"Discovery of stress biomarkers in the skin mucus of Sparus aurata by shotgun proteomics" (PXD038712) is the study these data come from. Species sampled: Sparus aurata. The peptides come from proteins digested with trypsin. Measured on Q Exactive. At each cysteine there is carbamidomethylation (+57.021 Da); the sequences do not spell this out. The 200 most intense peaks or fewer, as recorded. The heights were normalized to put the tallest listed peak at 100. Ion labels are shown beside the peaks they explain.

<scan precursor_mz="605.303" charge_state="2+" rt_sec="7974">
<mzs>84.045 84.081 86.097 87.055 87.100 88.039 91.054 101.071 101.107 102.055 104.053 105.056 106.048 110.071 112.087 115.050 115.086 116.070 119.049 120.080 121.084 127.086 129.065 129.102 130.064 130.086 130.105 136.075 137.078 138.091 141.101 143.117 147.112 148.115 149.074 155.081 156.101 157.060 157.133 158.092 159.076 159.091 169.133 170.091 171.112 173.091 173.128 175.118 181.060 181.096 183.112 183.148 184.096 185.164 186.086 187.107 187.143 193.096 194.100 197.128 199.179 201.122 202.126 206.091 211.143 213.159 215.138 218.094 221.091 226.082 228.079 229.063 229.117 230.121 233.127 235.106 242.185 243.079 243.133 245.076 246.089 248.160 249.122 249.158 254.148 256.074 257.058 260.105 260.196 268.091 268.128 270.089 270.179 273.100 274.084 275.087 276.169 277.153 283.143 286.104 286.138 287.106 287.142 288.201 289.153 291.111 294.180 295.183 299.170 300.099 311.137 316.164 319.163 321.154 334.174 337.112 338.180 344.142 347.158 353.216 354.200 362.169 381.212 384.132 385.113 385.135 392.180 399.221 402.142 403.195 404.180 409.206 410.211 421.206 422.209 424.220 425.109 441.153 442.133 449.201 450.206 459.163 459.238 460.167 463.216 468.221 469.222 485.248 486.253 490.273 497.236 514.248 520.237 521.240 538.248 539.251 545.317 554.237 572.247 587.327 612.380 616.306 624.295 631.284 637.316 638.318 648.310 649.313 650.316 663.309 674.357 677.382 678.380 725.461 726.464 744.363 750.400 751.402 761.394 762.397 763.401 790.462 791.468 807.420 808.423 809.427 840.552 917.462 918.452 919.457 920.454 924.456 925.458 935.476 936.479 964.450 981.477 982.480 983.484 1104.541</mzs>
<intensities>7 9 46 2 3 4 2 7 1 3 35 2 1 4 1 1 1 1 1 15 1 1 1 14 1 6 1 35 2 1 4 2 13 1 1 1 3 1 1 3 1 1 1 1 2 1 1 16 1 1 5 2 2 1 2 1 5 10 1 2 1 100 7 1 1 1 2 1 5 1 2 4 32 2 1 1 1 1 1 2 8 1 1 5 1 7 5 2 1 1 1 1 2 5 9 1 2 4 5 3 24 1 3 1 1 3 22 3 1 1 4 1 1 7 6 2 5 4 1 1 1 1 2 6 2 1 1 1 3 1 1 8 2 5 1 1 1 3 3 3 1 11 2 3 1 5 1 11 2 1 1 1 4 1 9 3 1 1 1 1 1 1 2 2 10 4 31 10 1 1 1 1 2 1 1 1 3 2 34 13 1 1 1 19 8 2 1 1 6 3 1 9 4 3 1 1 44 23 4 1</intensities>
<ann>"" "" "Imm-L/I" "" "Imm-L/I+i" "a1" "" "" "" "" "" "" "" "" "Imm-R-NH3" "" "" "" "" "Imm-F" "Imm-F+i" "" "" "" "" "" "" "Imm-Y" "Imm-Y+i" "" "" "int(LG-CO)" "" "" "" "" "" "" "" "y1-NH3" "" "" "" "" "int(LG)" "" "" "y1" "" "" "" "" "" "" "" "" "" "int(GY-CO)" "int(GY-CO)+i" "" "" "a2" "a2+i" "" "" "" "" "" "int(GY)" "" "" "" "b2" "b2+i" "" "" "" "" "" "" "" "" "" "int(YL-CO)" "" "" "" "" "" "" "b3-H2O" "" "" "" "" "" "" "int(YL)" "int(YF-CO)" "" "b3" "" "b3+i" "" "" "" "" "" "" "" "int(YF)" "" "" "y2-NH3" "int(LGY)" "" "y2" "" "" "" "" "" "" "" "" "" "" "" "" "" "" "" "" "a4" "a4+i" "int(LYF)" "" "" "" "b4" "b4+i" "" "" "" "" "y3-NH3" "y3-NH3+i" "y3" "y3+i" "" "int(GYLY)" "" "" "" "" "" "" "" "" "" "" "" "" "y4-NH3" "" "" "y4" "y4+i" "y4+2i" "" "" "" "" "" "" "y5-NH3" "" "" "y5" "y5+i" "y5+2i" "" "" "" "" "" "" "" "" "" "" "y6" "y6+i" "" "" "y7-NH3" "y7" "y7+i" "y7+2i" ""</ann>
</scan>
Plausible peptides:
1. DLGYLYFYR [secure, 99%]
Monoisotopic mass: 1208.5866 Da | Bond coverage: 7 of 8 | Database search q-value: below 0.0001 | Protein: Ubiquitin carboxyl-terminal hydrolase (USP5, A0A671YHY2) | Measured neutral mass: 1208.591 Da